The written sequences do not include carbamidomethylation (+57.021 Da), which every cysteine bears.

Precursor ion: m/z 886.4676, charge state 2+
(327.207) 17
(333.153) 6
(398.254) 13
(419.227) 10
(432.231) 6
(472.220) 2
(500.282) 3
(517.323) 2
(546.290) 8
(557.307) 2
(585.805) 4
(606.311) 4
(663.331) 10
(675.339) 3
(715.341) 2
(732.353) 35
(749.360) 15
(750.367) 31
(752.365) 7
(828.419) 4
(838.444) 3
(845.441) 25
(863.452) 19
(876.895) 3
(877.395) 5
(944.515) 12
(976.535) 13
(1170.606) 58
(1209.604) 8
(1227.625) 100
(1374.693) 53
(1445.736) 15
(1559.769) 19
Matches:
1. VINAFGPEVIGENVEGK [very high, 99%]
Calculated monoisotopic mass: 1770.9152 Da | Intensity explained: 70% | Bond coverage: 10 of 16 | Precursor neutral mass: 1770.921 Da | Residues the ladder does not order: V1-I2, P7-E8, N13-K17
Assigned peaks: 546.290 is y5, 675.339 is y6, 732.353 is y7, 845.441 is y8, 944.515 is y9, 1170.606 is y11, 585.805 is y11 2+, 1227.625 is y12, 1374.693 is y13, 1445.736 is y14, 1559.769 is y15, 327.207 is b3, 828.419 is b8, 1209.604 is b12-NH3

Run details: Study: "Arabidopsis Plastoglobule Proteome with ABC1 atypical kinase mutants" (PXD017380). Sample from Arabidopsis thaliana. Recorded for this sample: strain: Col-0; time: 2.5 weeks growth; medium: soil, 16 hour photoperiod. Peptides were generated by digestion with trypsin. Tandem mass spectra were obtained on Q Exactive.